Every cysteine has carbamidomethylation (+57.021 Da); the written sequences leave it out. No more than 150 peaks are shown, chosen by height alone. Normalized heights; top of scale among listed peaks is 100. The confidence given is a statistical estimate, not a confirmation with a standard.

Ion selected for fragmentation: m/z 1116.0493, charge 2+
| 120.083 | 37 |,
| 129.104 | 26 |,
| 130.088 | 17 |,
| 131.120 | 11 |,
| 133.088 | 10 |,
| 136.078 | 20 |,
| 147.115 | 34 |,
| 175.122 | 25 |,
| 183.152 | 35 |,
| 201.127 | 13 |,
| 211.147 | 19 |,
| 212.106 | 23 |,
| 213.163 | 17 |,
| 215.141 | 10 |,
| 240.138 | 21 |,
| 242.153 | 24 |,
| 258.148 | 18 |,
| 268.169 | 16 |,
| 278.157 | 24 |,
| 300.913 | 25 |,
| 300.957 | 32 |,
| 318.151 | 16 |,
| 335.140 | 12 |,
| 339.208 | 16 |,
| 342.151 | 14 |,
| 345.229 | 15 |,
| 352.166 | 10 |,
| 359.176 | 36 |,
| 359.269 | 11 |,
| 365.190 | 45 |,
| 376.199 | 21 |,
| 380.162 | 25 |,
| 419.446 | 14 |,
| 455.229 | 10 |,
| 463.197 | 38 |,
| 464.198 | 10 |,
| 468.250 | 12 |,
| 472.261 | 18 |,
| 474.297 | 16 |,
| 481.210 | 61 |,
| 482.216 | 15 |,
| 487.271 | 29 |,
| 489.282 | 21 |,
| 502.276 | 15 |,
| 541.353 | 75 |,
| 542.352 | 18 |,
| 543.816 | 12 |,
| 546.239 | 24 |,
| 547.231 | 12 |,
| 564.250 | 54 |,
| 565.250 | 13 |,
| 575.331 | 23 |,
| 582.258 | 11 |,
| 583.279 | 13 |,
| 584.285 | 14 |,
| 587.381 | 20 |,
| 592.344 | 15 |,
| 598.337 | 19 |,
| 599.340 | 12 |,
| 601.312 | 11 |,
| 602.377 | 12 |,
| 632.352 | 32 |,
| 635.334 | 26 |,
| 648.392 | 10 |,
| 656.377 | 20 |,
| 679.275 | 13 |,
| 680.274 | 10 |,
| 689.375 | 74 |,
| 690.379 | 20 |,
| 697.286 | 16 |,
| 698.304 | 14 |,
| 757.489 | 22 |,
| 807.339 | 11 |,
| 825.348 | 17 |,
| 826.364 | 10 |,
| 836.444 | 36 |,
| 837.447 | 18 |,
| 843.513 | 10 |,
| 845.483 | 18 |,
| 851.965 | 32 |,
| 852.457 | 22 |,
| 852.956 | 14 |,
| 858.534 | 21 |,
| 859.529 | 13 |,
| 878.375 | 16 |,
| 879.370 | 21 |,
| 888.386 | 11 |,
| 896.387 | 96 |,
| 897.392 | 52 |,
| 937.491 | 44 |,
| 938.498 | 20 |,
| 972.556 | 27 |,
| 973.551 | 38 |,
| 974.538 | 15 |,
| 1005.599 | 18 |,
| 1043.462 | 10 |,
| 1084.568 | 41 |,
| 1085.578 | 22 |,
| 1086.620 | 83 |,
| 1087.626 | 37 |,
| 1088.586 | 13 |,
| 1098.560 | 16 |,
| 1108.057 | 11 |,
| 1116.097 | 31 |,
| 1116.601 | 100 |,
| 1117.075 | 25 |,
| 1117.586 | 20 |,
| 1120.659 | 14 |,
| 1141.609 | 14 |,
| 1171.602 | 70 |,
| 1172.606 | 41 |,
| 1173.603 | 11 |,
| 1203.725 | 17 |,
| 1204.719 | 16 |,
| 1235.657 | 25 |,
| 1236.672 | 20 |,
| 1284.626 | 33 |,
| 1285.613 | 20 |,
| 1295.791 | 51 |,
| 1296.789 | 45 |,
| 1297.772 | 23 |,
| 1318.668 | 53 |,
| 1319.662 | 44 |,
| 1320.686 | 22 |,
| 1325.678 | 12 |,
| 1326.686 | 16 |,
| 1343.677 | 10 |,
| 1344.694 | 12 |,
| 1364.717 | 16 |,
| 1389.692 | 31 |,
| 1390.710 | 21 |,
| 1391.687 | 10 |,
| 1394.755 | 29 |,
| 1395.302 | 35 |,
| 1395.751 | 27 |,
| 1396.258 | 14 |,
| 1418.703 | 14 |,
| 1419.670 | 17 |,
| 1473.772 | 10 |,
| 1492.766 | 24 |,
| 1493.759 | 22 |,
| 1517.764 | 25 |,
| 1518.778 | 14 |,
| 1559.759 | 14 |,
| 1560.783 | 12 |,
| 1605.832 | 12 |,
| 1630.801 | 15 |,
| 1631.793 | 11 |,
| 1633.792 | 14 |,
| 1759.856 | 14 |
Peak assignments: 175.12 y1+ +R, 345.23 y3+ +GL, 541.35 y5+ +PV, 656.38 y6+ +D, 1141.61 y10+, 1343.68 y11+ +W[+15.9949], 1559.76 y13+ +SE, 1630.80 y14+ +A, 1759.86 y15+ +E, 212.11 b2+ +NP, 359.18 b3+ +F, 472.26 b4+ +L, 601.31 b5+ +E, 1325.68 y11-H2O+, 1326.69 y11-NH3+, 342.15 b3-NH3+, 455.23 b4-NH3+, 584.29 b5-NH3+, 120.08 imm F, 542.35 y5+ isotope, 1631.79 y14+ isotope
Candidate peptides:
* NPFLEASEW[+15.9949]GWEIDPVGLR, 0.35

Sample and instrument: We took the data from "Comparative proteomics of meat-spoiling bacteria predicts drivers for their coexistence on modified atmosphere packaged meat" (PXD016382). Recorded for this sample: material: bacterial cells; medium: meat simulation medium; time: exponential growth phase. Digest: trypsin. Instrument = Q Exactive HF-X; fragmentation = HCD.